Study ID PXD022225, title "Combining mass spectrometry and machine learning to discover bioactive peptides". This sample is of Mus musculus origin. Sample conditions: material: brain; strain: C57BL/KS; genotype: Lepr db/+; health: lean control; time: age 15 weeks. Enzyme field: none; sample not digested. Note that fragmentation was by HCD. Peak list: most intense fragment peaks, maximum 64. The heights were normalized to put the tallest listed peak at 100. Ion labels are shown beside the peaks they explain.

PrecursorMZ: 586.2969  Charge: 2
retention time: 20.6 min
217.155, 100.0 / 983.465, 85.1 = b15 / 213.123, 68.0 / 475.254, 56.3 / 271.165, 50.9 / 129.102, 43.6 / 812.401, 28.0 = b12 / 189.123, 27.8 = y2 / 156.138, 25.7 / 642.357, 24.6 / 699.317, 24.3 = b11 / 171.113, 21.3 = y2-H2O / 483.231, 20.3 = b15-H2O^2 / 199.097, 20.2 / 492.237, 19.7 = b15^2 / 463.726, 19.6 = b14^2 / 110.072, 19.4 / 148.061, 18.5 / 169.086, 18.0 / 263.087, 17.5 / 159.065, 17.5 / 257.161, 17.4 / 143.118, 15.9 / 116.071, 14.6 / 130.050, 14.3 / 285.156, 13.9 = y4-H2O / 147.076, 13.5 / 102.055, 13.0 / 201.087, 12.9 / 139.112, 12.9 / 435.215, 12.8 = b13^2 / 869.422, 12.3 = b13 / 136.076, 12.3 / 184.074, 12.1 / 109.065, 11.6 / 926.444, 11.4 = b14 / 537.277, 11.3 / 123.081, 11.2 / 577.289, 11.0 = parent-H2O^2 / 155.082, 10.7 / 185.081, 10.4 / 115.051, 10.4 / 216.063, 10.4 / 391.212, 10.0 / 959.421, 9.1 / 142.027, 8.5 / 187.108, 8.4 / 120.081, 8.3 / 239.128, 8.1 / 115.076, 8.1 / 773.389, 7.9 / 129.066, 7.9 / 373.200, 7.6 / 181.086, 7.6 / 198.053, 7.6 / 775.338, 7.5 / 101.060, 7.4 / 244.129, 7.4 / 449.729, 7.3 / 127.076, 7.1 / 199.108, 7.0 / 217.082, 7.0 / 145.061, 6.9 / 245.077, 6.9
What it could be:
  KGGGGGGGGGGLGGGLG	90%
Calculated monoisotopic mass: 1170.5741 Da
Precursor error: +4.3 ppm
Cleavages seen: 5 of 16
Neutral mass: 1170.579 Da